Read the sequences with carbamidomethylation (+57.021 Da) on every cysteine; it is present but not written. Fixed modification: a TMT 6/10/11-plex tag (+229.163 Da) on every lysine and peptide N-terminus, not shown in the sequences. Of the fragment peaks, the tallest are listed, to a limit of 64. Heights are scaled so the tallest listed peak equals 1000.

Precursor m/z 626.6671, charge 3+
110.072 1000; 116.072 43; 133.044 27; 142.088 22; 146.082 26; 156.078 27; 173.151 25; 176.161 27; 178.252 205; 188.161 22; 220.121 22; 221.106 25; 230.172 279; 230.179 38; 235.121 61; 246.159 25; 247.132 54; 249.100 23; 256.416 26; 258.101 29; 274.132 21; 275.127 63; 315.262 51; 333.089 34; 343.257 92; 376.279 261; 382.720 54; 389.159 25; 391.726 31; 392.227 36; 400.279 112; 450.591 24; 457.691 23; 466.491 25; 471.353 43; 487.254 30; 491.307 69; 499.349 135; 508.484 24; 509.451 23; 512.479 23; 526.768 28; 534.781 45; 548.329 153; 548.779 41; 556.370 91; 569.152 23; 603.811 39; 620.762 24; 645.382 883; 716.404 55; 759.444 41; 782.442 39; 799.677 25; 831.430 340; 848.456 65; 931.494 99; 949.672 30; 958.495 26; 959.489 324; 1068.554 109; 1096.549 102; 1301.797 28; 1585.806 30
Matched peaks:
110.072: imm(H)
133.044: imm(C(cam))
230.172: whole tag
235.121: int(HP)
246.159: y_2^2
247.132: int(HH-28)
275.127: int(HH)
315.262: a_1
333.089: int(GCD)
343.257: b_1
376.279: y_1
382.720: y_5-18^2
391.726: y_5^2
400.279: b_2
471.353: a_3
491.307: y_2
499.349: b_3
548.329: y_3
548.779: b_8^2
556.370: b_4
645.382: y_4
716.404: b_5
782.442: y_5
831.430: b_6
931.494: a_7
959.489: b_7
1068.554: a_8
1096.549: b_8
Proposed peptide: LGVGCDQHHPGDK 99%
Mods: only the fixed ones; Elemental formula: C74[13C]8H130N22[15N]2O24S; Explained intensity: 79%; Backbone bonds with an ion: 12 of 12; From protein: histidine kinase (Dhaf_1339, B8G277); Position in protein: 107-119; Organism: Desulfitobacterium hafniense; Neutral mass: 1876.979 Da; Termini: one end was not made by the enzyme; Order not fixed by the main ion series: none

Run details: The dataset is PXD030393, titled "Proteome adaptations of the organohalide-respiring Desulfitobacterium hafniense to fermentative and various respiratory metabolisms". The sample derives from Desulfitobacterium hafniense DCB-2. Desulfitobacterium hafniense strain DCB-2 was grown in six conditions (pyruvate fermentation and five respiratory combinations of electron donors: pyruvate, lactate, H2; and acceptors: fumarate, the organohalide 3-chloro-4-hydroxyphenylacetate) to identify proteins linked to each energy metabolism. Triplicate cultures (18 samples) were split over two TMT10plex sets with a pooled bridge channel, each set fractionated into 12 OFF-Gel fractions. Sample details: strain: DCB-2; material: cells; extract: OFF-Gel peptide fraction; fraction: 08. For digestion, trypsin was used. Fragmentation was carried out by HCD, with Orbitrap Fusion Lumos as the instrument.